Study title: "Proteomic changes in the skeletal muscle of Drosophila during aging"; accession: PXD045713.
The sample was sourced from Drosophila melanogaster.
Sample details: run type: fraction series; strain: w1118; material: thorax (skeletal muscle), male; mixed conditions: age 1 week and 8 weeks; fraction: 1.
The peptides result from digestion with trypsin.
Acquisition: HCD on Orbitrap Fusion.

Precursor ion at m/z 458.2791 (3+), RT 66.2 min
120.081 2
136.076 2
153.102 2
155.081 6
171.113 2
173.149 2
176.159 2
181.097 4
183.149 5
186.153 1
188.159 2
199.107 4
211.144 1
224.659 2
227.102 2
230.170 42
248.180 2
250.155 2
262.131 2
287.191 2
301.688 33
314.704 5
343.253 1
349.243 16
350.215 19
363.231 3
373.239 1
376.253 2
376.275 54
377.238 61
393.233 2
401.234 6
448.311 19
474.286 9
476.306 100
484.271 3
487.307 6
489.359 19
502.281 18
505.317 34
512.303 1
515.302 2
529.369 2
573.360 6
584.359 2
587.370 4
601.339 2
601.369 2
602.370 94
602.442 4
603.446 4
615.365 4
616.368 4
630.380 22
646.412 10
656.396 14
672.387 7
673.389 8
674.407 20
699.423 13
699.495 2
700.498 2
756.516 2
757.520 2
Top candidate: (tmt)-FVPTPPEK(tmt) (confidence 99%)
Mods: a TMT 6/10/11-plex tag on the N-terminus and a TMT 6/10/11-plex tag on K8; Elemental formula: C60[13C]8H107N11[15N]2O16; Share of listed intensity explained: 76%; Bond coverage: 7 of 7; Protein's organism: Drosophila melanogaster; Residues whose order the peaks leave open: none
What each peak is: 376.275 -> y1 | 505.317 -> y2 | 602.370 -> y3 | 301.688 -> y3(2+) | 699.423 -> y4 | 350.215 -> y4(2+) | 377.238 -> b1 | 476.306 -> b2 | 573.360 -> b3 | 674.407 -> b4 | 487.307 -> y2-H2O | 584.359 -> y3-H2O | 656.396 -> b4-H2O | 349.243 -> a1 | 448.311 -> a2 | 646.412 -> a4 | 171.113 -> internal-PT-CO | 181.097 -> internal-PT-H2O | 199.107 -> internal-PT | 227.102 -> internal-PE | 120.081 -> Imm-F | 230.170 -> cleaved tag
Apparently also in the isolation window: (tmt)-GNTIGPIIK(tmt), charge 3, m/z 457.63; its peaks: 401.234 -> b2 | 489.359 -> y2 | 502.281 -> b3 | 602.442 -> y3 | 615.365 -> b4 | 672.387 -> b5 | 699.495 -> y4 | 756.516 -> y5